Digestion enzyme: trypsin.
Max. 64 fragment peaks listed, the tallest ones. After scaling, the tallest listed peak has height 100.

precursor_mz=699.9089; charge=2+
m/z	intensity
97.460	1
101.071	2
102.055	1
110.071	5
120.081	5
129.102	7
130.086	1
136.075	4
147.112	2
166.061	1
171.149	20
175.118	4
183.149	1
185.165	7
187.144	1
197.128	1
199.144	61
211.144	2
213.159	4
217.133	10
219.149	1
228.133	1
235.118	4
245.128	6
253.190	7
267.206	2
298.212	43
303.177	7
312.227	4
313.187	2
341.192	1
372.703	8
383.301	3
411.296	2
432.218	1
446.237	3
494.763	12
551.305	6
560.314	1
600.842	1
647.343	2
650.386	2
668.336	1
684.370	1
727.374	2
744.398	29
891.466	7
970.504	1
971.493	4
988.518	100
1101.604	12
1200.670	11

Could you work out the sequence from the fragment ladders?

Neutral precursor mass: 1397.803 Da, from m/z 699.9089 at charge 2+.

y series, reading in from the C-terminus, initial value water plus a proton (19.018):
y1 175.118: +156.100 = R
y2 303.177: +128.059 = Q
y3 432.218: +129.041 = E
y4 560.314: +128.096 = K
y5 647.343: +87.029 = S
y6 744.398: +97.055 = P
y7 891.466: +147.068 = F
y8 988.518: +97.052 = P
y9 1101.604: +113.086 = L/I
y10 1200.670: +99.066 = V
Beyond the last y ion, up to the whole peptide (MH+): 198.14 = maybe V + V

b-ion ladder, read starting at the N-terminus, from a single proton (1.007):
b2 199.144: +198.137 = maybe V + V
b3 298.212: +99.068 = V
b4 411.296: +113.084 = L/I

Combined: [gap 198.137]VLPFPSKEQR. These steps give only the mass of each gap. L = Leu or Ile.

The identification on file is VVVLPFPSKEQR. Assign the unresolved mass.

The gap of 198.137 is VV, calculated 198.137.
Peptide mass: 1397.803 Da (calculated).

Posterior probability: 99%
Peak identities: Q immonium = 101.071; E immonium = 102.055; F immonium = 120.081; a2 = 171.149; y1 = 175.118; int(LP-CO) = 183.149; int(VL-CO) = 185.165; b2 = 199.144; int(LP) = 211.144; int(VL) = 213.159; int(PF-CO) = 217.133; int(PF) = 245.128; b3 = 298.212; y2 = 303.177; int(VVL) = 312.227; int(PSK) = 313.187; y6^2 = 372.703; a4 = 383.301; b4 = 411.296; y3 = 432.218; y7^2 = 446.237; y8^2 = 494.763; y9^2 = 551.305; y4 = 560.314; y10^2 = 600.842; y5 = 647.343; y6-NH3 = 727.374; y6 = 744.398; y7 = 891.466; y8-H2O = 970.504; y8-NH3 = 971.493; y8 = 988.518; y9 = 1101.604; y10 = 1200.670